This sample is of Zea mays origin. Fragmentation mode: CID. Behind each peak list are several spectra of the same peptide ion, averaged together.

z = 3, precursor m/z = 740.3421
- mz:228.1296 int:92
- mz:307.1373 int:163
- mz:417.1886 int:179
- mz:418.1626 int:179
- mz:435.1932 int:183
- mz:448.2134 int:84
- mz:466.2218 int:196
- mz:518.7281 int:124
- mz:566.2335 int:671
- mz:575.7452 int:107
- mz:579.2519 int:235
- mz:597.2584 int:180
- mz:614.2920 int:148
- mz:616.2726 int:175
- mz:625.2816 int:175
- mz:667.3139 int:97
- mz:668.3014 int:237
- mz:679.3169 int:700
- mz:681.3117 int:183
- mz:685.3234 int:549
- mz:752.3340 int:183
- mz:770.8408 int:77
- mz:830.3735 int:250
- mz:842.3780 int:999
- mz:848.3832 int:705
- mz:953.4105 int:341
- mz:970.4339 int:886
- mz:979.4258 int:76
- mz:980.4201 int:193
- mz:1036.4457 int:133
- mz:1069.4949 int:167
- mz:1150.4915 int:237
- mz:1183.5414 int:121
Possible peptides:
1. QPVGTMAYMGNVQYLMQC[Carbamidomethyl]K (very high)
Modified residues: carbamidomethylation on C18 | Monoisotopic mass: 2218.0043 Da | Explained intensity: 81% | Bonds covered: 12 of 18 | Residues the ladder does not order: Q1-M6, C18-K19
Explained peaks: 228.1296 -> internal VQ, 307.1373 -> y2, 417.1886 -> y3-H2O, 435.1932 -> y3, 466.2218 -> b5-NH3, 566.2335 -> y4, 597.2584 -> b6-NH3, 614.2920 -> b6, 667.3139 -> b7-H2O, 668.3014 -> b7-NH3, 679.3169 -> y5, 685.3234 -> b7, 830.3735 -> b8-H2O, 842.3780 -> y6, 848.3832 -> b8, 953.4105 -> y7-NH3, 970.4339 -> y7, 979.4258 -> b9, 1036.4457 -> b10, 1069.4949 -> y8, 1150.4915 -> b11, 1183.5414 -> y9